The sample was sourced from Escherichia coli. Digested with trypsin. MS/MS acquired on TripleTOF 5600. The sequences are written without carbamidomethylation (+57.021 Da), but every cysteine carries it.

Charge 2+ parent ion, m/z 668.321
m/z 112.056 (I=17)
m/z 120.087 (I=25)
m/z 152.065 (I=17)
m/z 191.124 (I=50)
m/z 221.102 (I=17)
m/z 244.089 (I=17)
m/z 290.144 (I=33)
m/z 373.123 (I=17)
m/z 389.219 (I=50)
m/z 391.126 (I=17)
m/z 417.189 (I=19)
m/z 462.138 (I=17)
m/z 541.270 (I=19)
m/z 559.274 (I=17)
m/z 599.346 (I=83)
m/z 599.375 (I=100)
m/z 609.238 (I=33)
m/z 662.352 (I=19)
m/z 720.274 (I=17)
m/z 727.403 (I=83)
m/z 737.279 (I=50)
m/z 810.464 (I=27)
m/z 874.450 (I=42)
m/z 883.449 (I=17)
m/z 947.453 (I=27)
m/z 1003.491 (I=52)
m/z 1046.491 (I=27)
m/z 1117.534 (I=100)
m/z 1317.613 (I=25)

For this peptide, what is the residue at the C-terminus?
That is arginine (R).

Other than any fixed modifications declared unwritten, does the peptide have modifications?
Yes. Reportable: oxidation on M5.

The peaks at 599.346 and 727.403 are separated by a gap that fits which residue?
Peak-to-peak difference 128.057; matches glutamine (Q), residue mass 128.059.

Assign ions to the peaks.
290.144 y2; 389.219 y3; 599.346 y5; 727.403 y6; 874.450 y7; 1003.491 y8; 1117.534 y9; 559.274 y9^2+; 609.238 b5; 737.279 b6; 1046.491 b9; 720.274 b6-NH3; 391.126 internal-NEM[+15.9949]

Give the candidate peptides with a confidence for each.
{"AFNEM[+15.9949]QPIVDR": "almost certain"}

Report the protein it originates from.
Small ribosomal subunit protein bS20 (rpsT, P0A7U9), residues 50 to 60.